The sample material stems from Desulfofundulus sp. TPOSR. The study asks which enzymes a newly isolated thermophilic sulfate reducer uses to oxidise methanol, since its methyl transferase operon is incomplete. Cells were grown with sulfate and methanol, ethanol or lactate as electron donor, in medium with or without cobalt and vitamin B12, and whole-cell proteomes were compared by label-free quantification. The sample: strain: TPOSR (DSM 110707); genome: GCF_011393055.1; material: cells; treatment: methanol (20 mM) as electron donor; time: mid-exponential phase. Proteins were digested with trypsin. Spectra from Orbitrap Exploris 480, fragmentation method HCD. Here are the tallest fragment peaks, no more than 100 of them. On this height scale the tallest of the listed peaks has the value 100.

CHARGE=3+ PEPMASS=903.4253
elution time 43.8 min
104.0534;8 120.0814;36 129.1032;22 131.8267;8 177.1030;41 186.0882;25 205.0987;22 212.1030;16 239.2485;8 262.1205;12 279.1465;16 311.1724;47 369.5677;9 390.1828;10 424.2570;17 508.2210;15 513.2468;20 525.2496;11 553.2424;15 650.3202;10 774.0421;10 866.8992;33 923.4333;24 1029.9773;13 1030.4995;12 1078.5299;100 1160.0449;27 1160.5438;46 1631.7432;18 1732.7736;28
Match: GFGQYPNVITGEMFEEMAARGEFK
Probability: 0.90
Modified residues: none; Calculated monoisotopic mass: 2707.2411 Da; Bonds covered: 8 of 23; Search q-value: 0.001; Protein: Putative adenylylsulfate reductase-associated electron transfer protein QmoB (SAMN02745219_03060, A0A1M6L585); Location: 262-285; Specificity: one end was not made by the enzyme; Residues the ladder does not order: G1-F2, N7-V8, G11-K24
Marked peaks:
- 1631.7432: y14
- 1732.7736: y15
- 866.8992: y15++
- 923.4333: y16++
- 1029.9773: y18++
- 1078.5299: y19++
- 1160.0449: y20++
- 205.0987: b2
- 262.1205: b3
- 390.1828: b4
- 553.2424: b5
- 129.1032: y1-H2O
- 177.1030: a2
- 525.2496: a5
- 186.0882: int(GQ)
- 212.1030: int(PN)
- 311.1724: int(PNV)
- 424.2570: int(PNVI)
- 104.0534: immonium M
- 120.0814: immonium F
- 1160.5438: y20++ isotope